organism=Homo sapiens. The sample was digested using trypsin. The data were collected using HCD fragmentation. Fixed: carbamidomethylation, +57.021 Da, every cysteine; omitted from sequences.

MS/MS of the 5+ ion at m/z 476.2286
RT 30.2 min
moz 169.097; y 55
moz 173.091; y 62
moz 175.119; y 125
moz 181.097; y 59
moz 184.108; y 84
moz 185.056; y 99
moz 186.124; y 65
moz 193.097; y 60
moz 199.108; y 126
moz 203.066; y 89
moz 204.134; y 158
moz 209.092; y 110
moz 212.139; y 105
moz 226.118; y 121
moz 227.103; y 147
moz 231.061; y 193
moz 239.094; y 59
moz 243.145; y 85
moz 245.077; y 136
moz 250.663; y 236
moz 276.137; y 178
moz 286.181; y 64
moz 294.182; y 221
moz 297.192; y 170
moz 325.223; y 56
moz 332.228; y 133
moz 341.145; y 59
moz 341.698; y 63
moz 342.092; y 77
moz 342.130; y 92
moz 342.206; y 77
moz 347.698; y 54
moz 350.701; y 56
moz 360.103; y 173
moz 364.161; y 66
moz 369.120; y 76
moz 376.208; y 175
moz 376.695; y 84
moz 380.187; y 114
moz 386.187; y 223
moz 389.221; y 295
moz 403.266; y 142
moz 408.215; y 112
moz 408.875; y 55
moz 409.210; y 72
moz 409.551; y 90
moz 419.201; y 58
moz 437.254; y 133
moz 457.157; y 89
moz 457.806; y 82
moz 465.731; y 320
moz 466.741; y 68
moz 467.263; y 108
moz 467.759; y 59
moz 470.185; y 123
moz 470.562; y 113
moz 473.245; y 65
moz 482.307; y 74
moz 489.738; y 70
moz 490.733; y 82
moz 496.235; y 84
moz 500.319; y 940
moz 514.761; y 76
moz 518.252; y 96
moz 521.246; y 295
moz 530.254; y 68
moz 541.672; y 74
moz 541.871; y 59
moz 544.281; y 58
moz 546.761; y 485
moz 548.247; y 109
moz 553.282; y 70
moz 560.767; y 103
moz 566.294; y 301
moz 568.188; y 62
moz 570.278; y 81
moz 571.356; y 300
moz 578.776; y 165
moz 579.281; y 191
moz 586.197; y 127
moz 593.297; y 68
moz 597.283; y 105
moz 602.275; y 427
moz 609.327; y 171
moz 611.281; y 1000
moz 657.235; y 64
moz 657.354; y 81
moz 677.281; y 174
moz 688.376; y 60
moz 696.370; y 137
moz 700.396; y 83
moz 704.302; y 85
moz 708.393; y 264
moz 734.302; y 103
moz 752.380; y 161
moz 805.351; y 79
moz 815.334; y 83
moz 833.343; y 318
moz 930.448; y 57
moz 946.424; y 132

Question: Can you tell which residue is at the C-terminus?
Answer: Residue: lysine (K).

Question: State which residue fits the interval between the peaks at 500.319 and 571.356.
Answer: Delta = 71.037; match: alanine (A) (residue mass 71.037).

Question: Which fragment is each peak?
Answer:
169.097: int. AP
186.124: y2-H2O
199.108: int. PE-CO
203.066: int. DD-CO
204.134: y2
209.092: int. PE-H2O
212.139: b2-CH4SO
227.103: int. PE
231.061: int. DD
245.077: int. ED
250.663: y5²⁺
276.137: b2
286.181: y6²⁺
297.192: int. PAK
325.223: b3-CH4SO
332.228: y3
341.145: int. PEGG
341.698: y7-H2O²⁺
342.092: int. EDD-H2O
342.130: int. PED
350.701: y7²⁺
360.103: int. EDD
364.161: int. PEH
376.695: b6²⁺
386.187: y11³⁺
389.221: b3
403.266: y4
408.215: y8²⁺
457.157: int. PEDD
465.731: y9²⁺
470.185: int. PEGGE
489.738: b8²⁺
500.319: y5
518.252: b9²⁺
521.246: y10-H2O²⁺
530.254: y10²⁺
546.761: b10²⁺
571.356: y6
578.776: y11²⁺
579.281: y11²⁺+i
586.197: int. PEDDE
602.275: b11-H2O²⁺
611.281: b11²⁺
657.235: int. PEDDEA
688.376: b6-CH4SO
700.396: y7
752.380: b6
930.448: y9
946.424: y18²⁺

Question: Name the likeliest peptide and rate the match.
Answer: M[+15.9949]KLPEHPEGGEPEDDEAPAKGK
Certainty: 0.99
Also possible: none found

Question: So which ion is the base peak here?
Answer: Ion b11²⁺ is the peak at m/z 611.281: the first 11 residues (MKLPEHPEGGE), charge 2+.

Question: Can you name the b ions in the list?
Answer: b2, b3, b6, b8, b9, b10 and b11.

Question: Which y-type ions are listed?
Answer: y2, y3, y4, y5, y6, y7, y8, y9, y10, y11 and y18.